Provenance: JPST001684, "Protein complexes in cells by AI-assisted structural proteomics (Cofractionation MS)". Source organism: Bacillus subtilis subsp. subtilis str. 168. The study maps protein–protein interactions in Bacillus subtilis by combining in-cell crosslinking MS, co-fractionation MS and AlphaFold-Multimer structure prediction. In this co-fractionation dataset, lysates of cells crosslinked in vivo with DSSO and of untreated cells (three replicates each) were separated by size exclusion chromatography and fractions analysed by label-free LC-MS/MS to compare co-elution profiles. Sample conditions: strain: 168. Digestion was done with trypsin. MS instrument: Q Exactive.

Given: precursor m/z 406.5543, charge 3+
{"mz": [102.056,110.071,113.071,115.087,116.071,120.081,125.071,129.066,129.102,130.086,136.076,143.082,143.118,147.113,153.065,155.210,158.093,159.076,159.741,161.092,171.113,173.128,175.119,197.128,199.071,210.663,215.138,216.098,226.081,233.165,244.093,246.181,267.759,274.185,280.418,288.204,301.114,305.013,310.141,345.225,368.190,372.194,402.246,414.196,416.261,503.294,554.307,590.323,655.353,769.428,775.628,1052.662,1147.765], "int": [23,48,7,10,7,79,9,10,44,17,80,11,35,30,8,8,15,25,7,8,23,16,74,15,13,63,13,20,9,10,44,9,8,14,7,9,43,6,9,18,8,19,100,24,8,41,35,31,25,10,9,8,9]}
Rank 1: NEGILTSTGAVR
Chance of being right: 99%
Alternative assignments: -
PTMs: none
Calculated mass: 1216.6412 Da
Mass error: -0.1 ppm
Bond coverage: 9 of 11
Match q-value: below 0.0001
Precursor neutral mass: 1216.641 Da
Peak annotations: 402.25: y4, 175.12: y1, 244.09: b2, 301.11: b3, 503.29: y5, 590.32: y6, 414.20: b4, 102.06: immonium E, 216.10: a2, 345.23: y3, 158.09: y1-NH3, 274.19: y2, 226.08: b2-H2O